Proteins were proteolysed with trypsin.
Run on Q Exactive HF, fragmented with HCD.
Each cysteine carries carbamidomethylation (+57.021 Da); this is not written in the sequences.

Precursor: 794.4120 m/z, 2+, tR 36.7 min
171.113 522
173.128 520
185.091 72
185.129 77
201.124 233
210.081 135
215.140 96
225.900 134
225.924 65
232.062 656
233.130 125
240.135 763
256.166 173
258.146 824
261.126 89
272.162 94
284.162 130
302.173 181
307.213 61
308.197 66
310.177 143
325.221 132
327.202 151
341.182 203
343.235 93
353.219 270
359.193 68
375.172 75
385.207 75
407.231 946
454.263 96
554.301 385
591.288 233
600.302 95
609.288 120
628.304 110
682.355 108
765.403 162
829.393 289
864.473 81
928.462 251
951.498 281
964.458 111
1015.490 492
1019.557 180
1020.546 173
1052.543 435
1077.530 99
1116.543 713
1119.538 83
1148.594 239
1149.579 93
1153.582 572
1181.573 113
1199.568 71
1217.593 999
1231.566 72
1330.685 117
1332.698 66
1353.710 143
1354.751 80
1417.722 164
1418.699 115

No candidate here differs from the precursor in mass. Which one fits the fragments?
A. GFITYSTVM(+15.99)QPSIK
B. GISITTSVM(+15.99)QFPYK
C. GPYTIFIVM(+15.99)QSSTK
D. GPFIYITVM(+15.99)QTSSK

Pick B, GISITTSVM(+15.99)QFPYK. The number of matched b and y ions is 0 for A, 15 for B, 0 for C and 0 for D.

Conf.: almost certain
Peaks accounted for:
* 1217.59 = y10
* 407.23 = y3
* 258.15 = b3
* 240.14 = b3-H2O
* 1116.54 = y9
* 171.11 = b2
* 173.13 = int. IS-CO
* 1015.49 = y8
* 1052.54 = y9-CH4SO
* 554.30 = y4
* 829.39 = y6
* 951.50 = y8-CH4SO
* 353.22 = b4-H2O
* 928.46 = y7
* 201.12 = int. IS
* 302.17 = int. SIT
* 1417.72 = y12
* 310.18 = y2
* 1353.71 = y12-CH4SO
* 284.16 = int. SIT-H2O
* 233.13 = int. PY-CO
* 609.29 = y10^2+
* 1330.69 = y11
* 1181.57 = b11
* 682.36 = y5
* 454.26 = b5-H2O
* 215.14 = int. IT
* 600.30 = y10-H2O^2+
* 261.13 = int. PY
* 375.17 = int. VM(+15.99)Q
* 1199.57 = y10-H2O